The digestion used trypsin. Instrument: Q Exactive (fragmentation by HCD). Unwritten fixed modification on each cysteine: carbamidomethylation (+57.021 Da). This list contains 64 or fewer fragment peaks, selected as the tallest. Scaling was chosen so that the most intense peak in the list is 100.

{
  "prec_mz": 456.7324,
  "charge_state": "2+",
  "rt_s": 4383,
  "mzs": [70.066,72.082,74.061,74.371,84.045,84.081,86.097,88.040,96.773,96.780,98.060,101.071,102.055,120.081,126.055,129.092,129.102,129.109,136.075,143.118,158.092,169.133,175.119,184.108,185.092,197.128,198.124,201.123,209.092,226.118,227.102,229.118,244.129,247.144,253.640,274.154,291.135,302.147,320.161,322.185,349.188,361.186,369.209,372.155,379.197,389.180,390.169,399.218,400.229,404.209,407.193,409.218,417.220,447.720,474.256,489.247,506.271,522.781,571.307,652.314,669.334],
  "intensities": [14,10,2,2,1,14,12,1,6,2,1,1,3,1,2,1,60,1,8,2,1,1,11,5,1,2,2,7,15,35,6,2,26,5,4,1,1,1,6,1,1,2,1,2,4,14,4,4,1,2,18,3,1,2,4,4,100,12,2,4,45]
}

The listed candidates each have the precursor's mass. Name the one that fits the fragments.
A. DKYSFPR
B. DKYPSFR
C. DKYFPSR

Answer: B
How many b and y ions match? 7 for A, 9 for B and 7 for C.

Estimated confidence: 0.99
Ion assignments:
- y4+, 506.271
- y5+, 669.334
- b2-H2O+, 226.118
- b2+, 244.129
- b3+, 407.193
- imm(K-NH3), 84.081
- b3-H2O+, 389.180
- imm(P), 70.066
- y1+, 175.119
- imm(Y), 136.075
- b2-NH3+, 227.102
- y4++, 253.640
- y6++, 399.218
- y4-NH3+, 489.247
- a3+, 379.197
- b3-NH3+, 390.169
- y5-NH3+, 652.314
- y3+, 409.218
- internal PS, 185.092
- imm(F), 120.081
- a1+, 88.040
- y2+, 322.185
- y1-NH3+, 158.092